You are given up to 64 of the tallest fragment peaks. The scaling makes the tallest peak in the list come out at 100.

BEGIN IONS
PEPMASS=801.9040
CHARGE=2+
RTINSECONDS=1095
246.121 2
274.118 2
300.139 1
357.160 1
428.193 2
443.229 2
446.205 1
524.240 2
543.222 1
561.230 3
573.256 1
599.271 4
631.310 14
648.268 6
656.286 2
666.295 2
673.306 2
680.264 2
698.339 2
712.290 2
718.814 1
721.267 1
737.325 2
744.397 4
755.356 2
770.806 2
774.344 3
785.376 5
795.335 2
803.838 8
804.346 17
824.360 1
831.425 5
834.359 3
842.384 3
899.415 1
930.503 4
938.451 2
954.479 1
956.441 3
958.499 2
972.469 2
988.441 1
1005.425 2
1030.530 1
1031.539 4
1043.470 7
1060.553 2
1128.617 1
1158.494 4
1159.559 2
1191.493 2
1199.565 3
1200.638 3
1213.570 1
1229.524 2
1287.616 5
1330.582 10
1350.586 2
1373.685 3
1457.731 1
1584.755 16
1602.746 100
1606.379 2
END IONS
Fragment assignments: 631.310 = y6, 831.425 = y8, 1031.539 = y10, 744.397 = y7, 930.503 = y9, 842.384 = b9-NH3, 1373.685 = y14, 656.286 = b7-NH3, 755.356 = b8-NH3, 673.306 = b7, 954.479 = b10-H2O, 1457.731 = y15-NH3
What it could be:
1. QTSSPATVSLPNSTGR	very likely, 90%
Modified residues: none
Theoretical neutral mass: 1601.8009 Da
Mass error: -4.7 ppm
Matched intensity: 14%
Backbone bonds with an ion: 6 of 15
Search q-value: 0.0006
Protein match: Uncharacterized protein (PDIGIT_LOCUS5570, A0A9W4UAN7)
Position in protein: 1109-1124
Species: Periconia digitata
Observed mass: 1601.793 Da

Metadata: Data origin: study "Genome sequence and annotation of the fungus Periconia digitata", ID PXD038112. The material is from Periconia digitata. The sample: strain: Y3 (CNCM I-4278); material: mycelium. Cleavage enzyme: trypsin. Measurements were performed with timsTOF Pro as the instrument.